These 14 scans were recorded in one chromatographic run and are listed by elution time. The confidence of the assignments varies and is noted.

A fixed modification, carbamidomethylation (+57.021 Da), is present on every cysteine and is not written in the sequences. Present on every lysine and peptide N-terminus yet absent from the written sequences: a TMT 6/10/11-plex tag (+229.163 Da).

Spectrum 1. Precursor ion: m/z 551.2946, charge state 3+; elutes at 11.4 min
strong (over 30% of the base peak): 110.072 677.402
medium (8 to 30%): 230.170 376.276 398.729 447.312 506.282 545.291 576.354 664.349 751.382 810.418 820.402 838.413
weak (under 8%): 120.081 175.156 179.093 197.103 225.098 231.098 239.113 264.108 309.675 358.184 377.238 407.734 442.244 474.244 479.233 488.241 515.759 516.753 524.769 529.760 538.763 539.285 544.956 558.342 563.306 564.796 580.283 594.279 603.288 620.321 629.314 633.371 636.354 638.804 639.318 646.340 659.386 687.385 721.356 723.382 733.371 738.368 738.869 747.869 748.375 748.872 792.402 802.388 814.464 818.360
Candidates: {"FEGTSSHTEAK": "secure"}
Mods: only the fixed ones
Intensity explained: 85%
Source protein: VPS26 retromer complex component B (VPS26B, A0A8V0ZX97)
Protein positions: 356-366
Protein's organism: Gallus gallus
Annotation: 110.07: immonium H | 120.08: immonium F | 197.10: int. SH-CO | 225.10: int. SH | 230.17: cleaved tag | 231.10: int. TE | 239.11: int. HT | 376.28: y1 | 377.24: b1 | 398.73: y5-H2O++ | 407.73: y5++ | 442.24: y6-H2O++ | 447.31: y2 | 479.23: b7-H2O++ | 488.24: b7++ | 506.28: b2 | 529.76: b8-H2O++ | 538.76: b8++ | 545.29: y8++ | 558.34: y3-H2O | 563.31: b3 | 564.80: y9-H2O++ | 576.35: y3 | 594.28: b9-H2O++ | 603.29: b9++ | 629.31: y10-H2O++ | 636.35: a4 | 638.80: b10++ | 646.34: b4-H2O | 659.39: y4-H2O | 664.35: b4 | 677.40: y4 | 723.38: a5 | 733.37: b5-H2O | 751.38: b5 | 810.42: a6 | 814.46: y5 | 820.40: b6-H2O | 838.41: b6

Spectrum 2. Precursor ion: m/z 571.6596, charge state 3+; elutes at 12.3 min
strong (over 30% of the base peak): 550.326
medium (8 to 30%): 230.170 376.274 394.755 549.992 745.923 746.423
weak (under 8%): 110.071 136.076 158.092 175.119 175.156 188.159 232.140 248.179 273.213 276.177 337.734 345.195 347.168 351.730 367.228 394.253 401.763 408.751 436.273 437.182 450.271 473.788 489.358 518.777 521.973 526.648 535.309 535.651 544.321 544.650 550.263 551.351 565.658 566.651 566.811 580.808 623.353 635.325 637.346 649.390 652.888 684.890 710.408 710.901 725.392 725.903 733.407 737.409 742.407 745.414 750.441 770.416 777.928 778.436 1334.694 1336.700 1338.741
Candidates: {"DKNM[+15.9949]TCIK": "probable"}
Mods: oxidation on M4
Intensity explained: 47%
Source protein: DNA topoisomerase 2-beta (TOP2B, O42131)
Protein positions: 125-132
Protein's organism: Gallus gallus
Annotation: 230.17: cleaved tag | 345.20: b1 | 351.73: b2++ | 376.27: y1 | 408.75: b3++ | 489.36: y2 | 550.33: prec-CH4SO+++ | 565.66: prec-H2O+++ | 649.39: y3 | 652.89: y7-CH4SO++ | 684.89: y7++ | 733.41: y4-NH3 | 750.44: y4

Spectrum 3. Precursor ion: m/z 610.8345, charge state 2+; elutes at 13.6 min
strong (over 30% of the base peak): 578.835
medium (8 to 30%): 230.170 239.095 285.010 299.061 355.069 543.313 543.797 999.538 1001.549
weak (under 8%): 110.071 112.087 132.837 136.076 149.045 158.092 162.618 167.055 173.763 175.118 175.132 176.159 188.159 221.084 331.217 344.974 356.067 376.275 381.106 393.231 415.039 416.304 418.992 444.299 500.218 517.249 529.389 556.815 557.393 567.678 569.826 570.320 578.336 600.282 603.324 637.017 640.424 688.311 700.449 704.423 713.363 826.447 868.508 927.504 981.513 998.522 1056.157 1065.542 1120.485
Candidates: {"TLLM[+15.9949]NNNR": "probable"}
Mods: oxidation on M4
Intensity explained: 46%
Annotation: 112.09: immonium R-NH3 | 158.09: y1-NH3 | 175.12: y1 | 230.17: cleaved tag | 331.22: b1 | 416.30: a2 | 444.30: b2 | 500.22: y4-NH3 | 517.25: y4 | 529.39: a3 | 557.39: b3 | 578.84: prec-CH4SO++ | 600.28: y5-CH4SO | 640.42: b4-CH4SO | 704.42: b4 | 868.51: b6-CH4SO

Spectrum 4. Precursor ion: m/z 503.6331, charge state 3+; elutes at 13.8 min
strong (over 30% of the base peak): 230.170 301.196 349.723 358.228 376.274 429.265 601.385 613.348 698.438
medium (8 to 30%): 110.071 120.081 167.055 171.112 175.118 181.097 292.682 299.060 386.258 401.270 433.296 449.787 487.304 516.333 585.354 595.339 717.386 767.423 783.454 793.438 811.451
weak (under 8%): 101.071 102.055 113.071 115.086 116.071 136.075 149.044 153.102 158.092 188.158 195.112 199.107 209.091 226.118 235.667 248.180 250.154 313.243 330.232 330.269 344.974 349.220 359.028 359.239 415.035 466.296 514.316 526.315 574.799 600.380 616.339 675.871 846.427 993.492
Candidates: {"QAPSPTPPQK": "secure"}
Mods: only the fixed ones
Intensity explained: 72%
Source protein: Non-lysosomal glucosylceramidase (GBA2, A0A8V0Y789)
Protein positions: 837-846
Protein's organism: Gallus gallus
Annotation: 101.07: immonium Q | 171.11: int. PT-CO | 181.10: int. PT-H2O | 195.11: int. PP | 199.11: int. PT | 226.12: int. PQ | 230.17: cleaved tag | 292.68: y3-NH3++ | 301.20: y3++ | 330.23: a1 | 349.72: y4++ | 358.23: b1 | 376.27: y1 | 401.27: a2 | 429.27: b2 | 487.30: y2-NH3 | 526.32: b3 | 585.35: a4 | 595.34: b4-H2O | 601.39: y3 | 613.35: b4 | 698.44: y4 | 783.45: a6 | 793.44: b6-H2O | 811.45: b6

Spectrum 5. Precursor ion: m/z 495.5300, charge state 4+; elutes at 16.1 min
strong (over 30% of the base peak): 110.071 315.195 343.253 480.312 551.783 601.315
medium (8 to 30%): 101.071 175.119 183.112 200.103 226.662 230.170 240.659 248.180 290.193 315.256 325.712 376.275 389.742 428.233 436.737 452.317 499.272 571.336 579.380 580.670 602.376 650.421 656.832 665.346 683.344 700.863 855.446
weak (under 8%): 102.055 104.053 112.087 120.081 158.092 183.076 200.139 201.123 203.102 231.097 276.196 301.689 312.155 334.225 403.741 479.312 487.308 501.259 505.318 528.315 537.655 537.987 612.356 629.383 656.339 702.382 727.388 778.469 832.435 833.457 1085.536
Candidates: {"LHVAQVTEQDLANRR": "secure"}
Mods: only the fixed ones
Intensity explained: 76%
Source protein: USP6 N-terminal-like protein (LOC423110, A0A8V1A3N2)
Protein positions: 649-663
Protein's organism: Gallus gallus
Annotation: 101.07: immonium Q | 102.06: immonium E | 110.07: immonium H | 112.09: immonium R-NH3 | 158.09: y1-NH3 | 175.12: y1 | 183.11: int. VT-H2O | 200.10: int. AQ | 201.12: int. VT | 203.10: int. TE-CO | 230.17: cleaved tag | 231.10: int. TE | 240.66: b2++ | 290.19: b3++ | 315.20: y5++ | 315.26: a1 | 325.71: b4++ | 343.25: b1 | 389.74: b5++ | 428.23: y3-NH3 | 436.74: y7++ | 452.32: a2 | 480.31: b2 | 499.27: y4-NH3 | 501.26: y8++ | 551.78: y9++ | 579.38: b3 | 601.32: y10++ | 612.36: y5-NH3 | 629.38: y5 | 650.42: b4 | 656.34: y11-H2O++ | 656.83: y11-NH3++ | 665.35: y11++ | 700.86: y12++ | 727.39: y6-NH3 | 778.47: b5 | 855.45: y7-NH3 | 1085.54: y9-NH3

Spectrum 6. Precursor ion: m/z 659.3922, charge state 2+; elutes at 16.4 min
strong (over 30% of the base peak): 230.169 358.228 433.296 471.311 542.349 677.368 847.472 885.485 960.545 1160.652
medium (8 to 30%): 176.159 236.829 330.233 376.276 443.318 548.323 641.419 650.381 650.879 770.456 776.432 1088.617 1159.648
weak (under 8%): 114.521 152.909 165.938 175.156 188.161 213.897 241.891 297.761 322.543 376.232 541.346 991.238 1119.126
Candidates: {"QLAVEDGK": "secure"}
Mods: only the fixed ones
Intensity explained: 77%
Source protein: La ribonucleoprotein 1, translational regulator (LARP1, A0A8V0Z015)
Protein positions: 889-896
Protein's organism: Gallus gallus
Annotation: 230.17: cleaved tag | 330.23: a1 | 358.23: b1 | 376.28: y1 | 433.30: y2 | 443.32: a2 | 471.31: b2 | 542.35: b3 | 548.32: y3 | 641.42: b4 | 650.38: prec-H2O++ | 650.88: prec-NH3++ | 677.37: y4 | 770.46: b5 | 776.43: y5 | 847.47: y6 | 885.49: b6 | 960.55: y7

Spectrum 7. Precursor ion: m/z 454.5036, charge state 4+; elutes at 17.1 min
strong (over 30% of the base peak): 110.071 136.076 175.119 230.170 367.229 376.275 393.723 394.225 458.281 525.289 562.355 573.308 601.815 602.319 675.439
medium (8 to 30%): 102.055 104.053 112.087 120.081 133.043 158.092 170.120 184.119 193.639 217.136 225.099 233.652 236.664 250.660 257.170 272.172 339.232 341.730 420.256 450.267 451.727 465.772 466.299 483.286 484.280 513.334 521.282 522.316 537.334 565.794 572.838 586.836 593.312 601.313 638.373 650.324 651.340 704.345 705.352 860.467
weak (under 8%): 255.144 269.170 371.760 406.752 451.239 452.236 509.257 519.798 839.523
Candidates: {"HVAYTDSHLWK": "secure"}
Mods: only the fixed ones
Intensity explained: 40%
Source protein: Ubiquitin carboxyl-terminal hydrolase 47 (USP47, E1C1R4)
Protein positions: 802-812
Protein's organism: Gallus gallus
Annotation: 110.07: immonium H | 136.08: immonium Y | 184.12: b1++ | 230.17: cleaved tag | 233.65: b2++ | 269.17: b3++ | 339.23: a1 | 367.23: b1 | 376.28: y1 | 406.75: y4++ | 450.27: y5++ | 466.30: b2 | 537.33: b3 | 562.36: y2 | 675.44: y3

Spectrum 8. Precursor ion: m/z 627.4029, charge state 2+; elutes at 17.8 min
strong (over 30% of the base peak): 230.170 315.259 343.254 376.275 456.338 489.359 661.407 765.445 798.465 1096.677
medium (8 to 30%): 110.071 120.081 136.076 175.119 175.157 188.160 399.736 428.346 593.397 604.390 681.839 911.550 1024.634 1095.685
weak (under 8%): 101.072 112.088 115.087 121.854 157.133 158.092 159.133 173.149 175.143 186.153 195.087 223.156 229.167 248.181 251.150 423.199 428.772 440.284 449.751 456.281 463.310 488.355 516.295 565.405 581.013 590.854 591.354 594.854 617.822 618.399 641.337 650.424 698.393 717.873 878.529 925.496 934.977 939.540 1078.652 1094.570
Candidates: {"LLHGDIK": "favoured", "IIHGDIK": "outside chance"}
The sequence fits with Ile and with Leu.
Annotation for the leading candidate: 110.07: immonium H | 195.09: int. HG | 223.16: int. LH-CO | 230.17: cleaved tag | 251.15: int. LH | 315.26: a1 | 343.25: b1 | 376.28: y1 | 399.74: y5++ | 423.20: int. LHGD | 428.35: a2 | 456.28: y6++ | 456.34: b2 | 489.36: y2 | 565.41: a3 | 593.40: b3 | 604.39: y3 | 618.40: prec-H2O++ | 650.42: b4 | 661.41: y4 | 765.45: b5 | 798.47: y5 | 878.53: b6 | 911.55: y6

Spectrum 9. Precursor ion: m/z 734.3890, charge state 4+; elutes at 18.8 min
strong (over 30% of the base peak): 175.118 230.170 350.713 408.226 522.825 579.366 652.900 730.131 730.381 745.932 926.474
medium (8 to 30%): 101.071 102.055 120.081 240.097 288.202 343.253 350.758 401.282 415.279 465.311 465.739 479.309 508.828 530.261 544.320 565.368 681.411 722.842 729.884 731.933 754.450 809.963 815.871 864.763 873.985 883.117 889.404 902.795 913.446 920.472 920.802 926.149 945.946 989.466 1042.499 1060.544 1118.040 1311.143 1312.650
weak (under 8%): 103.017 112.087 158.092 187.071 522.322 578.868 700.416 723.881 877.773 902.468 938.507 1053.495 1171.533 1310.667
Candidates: {"LKEQSIFGEQQEEDDRQQLR": "secure"}
Mods: only the fixed ones
Intensity explained: 77%
Source protein: Drebrin (DBN1, P18302)
Protein positions: 251-270
Protein's organism: Gallus gallus
Annotation: 101.07: immonium Q | 102.06: immonium E | 112.09: immonium R-NH3 | 120.08: immonium F | 158.09: y1-NH3 | 175.12: y1 | 187.07: int. GE | 230.17: cleaved tag | 288.20: y2 | 343.25: b1 | 350.71: y5++ | 350.76: b2++ | 408.23: y6++ | 415.28: b3++ | 465.74: y7++ | 479.31: b4++ | 522.83: b5++ | 530.26: y8++ | 544.32: y4 | 579.37: b6++ | 652.90: b7++ | 681.41: b8++ | 700.42: y5 | 722.84: y11++ | 729.88: prec-H2O++++ | 730.13: prec-NH3++++ | 730.38: prec-NH3++++ isotope | 745.93: b9++ | 809.96: b10++ | 815.87: y13++ | 864.76: y19+++ | 873.99: b11++ | 883.12: b18+++ | 889.40: y14++ | 913.45: y7-NH3 | 920.80: b19+++ | 938.51: b12++ | 945.95: y15++ | 989.47: y16++ | 1053.50: y17++ | 1060.54: b14++ | 1171.53: y9-NH3

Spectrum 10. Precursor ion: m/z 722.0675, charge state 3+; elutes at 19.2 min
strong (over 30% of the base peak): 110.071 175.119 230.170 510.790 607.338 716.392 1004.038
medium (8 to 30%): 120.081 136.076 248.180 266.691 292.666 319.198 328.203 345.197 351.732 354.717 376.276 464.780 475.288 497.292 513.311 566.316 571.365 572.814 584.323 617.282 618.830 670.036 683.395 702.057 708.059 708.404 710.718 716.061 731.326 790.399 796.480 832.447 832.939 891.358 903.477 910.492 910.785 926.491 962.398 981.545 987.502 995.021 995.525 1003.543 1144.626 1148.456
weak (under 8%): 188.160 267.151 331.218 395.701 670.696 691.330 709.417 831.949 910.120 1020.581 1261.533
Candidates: {"DKPETDFFGRPIQR": "probable"}
Mods: only the fixed ones
Intensity explained: 48%
Source protein: Chromosome transmission fidelity protein 18 homolog (CHTF18, A0A8V0Z6W8)
Protein positions: 925-938
Protein's organism: Gallus gallus
Annotation: 120.08: immonium F | 175.12: y1 | 230.17: cleaved tag | 345.20: b1 | 351.73: b2++ | 464.78: b4++ | 510.79: y8++ | 513.31: y4 | 572.81: b6++ | 607.34: y13+++ | 618.83: y10++ | 709.42: y6-NH3 | 716.06: prec-H2O+++ | 716.39: prec-NH3+++ | 910.49: y13++ | 995.53: b13++ | 1003.54: y8-NH3 | 1020.58: y8 | 1144.63: b6

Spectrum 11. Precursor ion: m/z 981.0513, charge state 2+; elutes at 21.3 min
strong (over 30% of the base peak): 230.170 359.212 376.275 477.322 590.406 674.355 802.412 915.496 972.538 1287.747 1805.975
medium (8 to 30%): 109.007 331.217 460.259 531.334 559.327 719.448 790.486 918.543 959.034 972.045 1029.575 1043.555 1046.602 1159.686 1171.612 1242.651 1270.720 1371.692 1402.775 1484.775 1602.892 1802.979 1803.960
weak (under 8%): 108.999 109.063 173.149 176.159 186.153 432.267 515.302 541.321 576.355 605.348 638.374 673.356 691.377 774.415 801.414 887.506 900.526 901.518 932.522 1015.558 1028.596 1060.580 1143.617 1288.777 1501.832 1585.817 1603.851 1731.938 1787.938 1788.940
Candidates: {"ETVDQLQQAEITK": "secure"}
Mods: only the fixed ones
Intensity explained: 84%
Annotation: 230.17: cleaved tag | 331.22: a1 | 359.21: b1 | 376.28: y1 | 432.27: a2 | 460.26: b2 | 477.32: y2 | 531.33: a3 | 541.32: b3-H2O | 559.33: b3 | 590.41: y3 | 674.36: b4 | 719.45: y4 | 774.42: a5 | 790.49: y5 | 802.41: b5 | 887.51: a6 | 900.53: y6-H2O | 901.52: y6-NH3 | 915.50: b6 | 918.54: y6 | 972.05: prec-H2O++ | 972.54: prec-NH3++ | 1015.56: a7 | 1028.60: y7-H2O | 1029.58: y7-NH3 | 1043.56: b7 | 1046.60: y7 | 1143.62: a8 | 1159.69: y8 | 1171.61: b8 | 1242.65: b9 | 1270.72: y9-NH3 | 1287.75: y9 | 1371.69: b10 | 1402.78: y10 | 1484.78: b11 | 1501.83: y11 | 1585.82: b12 | 1602.89: y12

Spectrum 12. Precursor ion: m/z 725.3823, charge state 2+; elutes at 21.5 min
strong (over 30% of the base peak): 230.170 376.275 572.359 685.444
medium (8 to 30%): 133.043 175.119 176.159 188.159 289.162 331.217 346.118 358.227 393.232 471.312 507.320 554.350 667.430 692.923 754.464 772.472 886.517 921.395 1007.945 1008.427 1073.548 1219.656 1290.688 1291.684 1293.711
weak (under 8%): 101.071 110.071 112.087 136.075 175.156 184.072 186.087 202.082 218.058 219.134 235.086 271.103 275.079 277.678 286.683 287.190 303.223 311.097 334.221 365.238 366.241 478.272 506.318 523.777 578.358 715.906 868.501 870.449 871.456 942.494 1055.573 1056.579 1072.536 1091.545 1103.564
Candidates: {"QITISNCGQLS": "secure"}
Mods: only the fixed ones
Intensity explained: 42%
Annotation: 101.07: immonium Q | 133.04: immonium C(cam) | 219.13: y2 | 230.17: cleaved tag | 346.12: int. CGQ | 358.23: b1 | 471.31: b2 | 554.35: b3-H2O | 572.36: b3 | 667.43: b4-H2O | 685.44: b4 | 754.46: b5-H2O | 772.47: b5 | 868.50: b6-H2O | 886.52: b6 | 1103.56: b8

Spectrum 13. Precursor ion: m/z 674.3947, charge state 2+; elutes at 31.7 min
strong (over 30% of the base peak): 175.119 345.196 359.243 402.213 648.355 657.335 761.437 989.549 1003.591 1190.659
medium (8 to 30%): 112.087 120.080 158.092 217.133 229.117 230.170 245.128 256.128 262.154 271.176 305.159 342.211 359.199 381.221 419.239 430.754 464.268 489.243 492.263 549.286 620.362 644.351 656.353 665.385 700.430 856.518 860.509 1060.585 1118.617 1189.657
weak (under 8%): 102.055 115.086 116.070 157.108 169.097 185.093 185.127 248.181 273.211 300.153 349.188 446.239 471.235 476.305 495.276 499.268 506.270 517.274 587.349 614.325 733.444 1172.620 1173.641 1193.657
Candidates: {"DFGVIVEALR": "secure"}
Mods: only the fixed ones
Intensity explained: 55%
Annotation: 102.06: immonium E | 112.09: immonium R-NH3 | 120.08: immonium F | 157.11: y1-H2O | 158.09: y1-NH3 | 175.12: y1 | 185.13: int. AL | 229.12: int. VE | 230.17: cleaved tag | 271.18: y2-NH3 | 300.15: int. VEA | 342.21: y3-NH3 | 345.20: b1 | 359.24: y3 | 464.27: a2 | 492.26: b2 | 549.29: b3 | 587.35: y5 | 620.36: a4 | 648.36: b4 | 665.39: prec-H2O++ | 700.43: y6 | 733.44: a5 | 761.44: b5 | 856.52: y8 | 860.51: b6 | 989.55: b7 | 1003.59: y9 | 1060.59: b8

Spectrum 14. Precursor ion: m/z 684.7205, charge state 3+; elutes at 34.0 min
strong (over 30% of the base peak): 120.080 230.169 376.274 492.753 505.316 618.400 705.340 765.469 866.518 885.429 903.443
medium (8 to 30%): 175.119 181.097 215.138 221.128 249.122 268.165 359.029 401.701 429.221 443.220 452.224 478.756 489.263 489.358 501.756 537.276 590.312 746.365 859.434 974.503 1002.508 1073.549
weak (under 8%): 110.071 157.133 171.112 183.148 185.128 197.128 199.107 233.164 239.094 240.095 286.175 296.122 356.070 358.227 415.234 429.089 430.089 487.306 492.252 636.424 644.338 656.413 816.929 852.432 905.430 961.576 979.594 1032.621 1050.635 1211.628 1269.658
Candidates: {"QMTDPTVALTFLEK": "secure"}
Mods: only the fixed ones
Intensity explained: 73%
Source protein: 26S proteasome non-ATPase regulatory subunit 13 (PSMD13, P84169)
Protein positions: 86-99
Protein's organism: Gallus gallus
Annotation: 120.08: immonium F | 157.13: int. AL-CO | 171.11: int. VA | 181.10: int. PT-H2O | 185.13: int. AL | 197.13: int. LT-H2O | 199.11: int. PT | 215.14: int. LT | 221.13: int. TF-CO | 230.17: cleaved tag | 249.12: int. TF | 268.17: int. ALT-H2O | 286.18: int. ALT | 358.23: b1 | 376.27: y1 | 487.31: y2-H2O | 489.26: b2 | 505.32: y2 | 590.31: b3 | 618.40: y3 | 705.34: b4 | 765.47: y4 | 866.52: y5 | 885.43: b6-H2O | 903.44: b6 | 979.59: y6 | 1002.51: b7 | 1032.62: y7-H2O | 1050.64: y7 | 1073.55: b8 | 1269.66: b10-H2O

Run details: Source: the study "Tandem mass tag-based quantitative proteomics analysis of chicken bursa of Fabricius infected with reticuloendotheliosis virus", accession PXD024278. The specimen is from Gallus gallus. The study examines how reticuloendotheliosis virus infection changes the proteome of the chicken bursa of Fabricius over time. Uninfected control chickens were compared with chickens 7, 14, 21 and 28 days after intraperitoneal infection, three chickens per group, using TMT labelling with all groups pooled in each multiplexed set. Experimental condition: strain: specific-pathogen-free chicken; material: bursa of Fabricius; fraction: 5. The enzyme used for digestion was trypsin. For these measurements the instrument was Q Exactive Plus and fragmentation was done by HCD.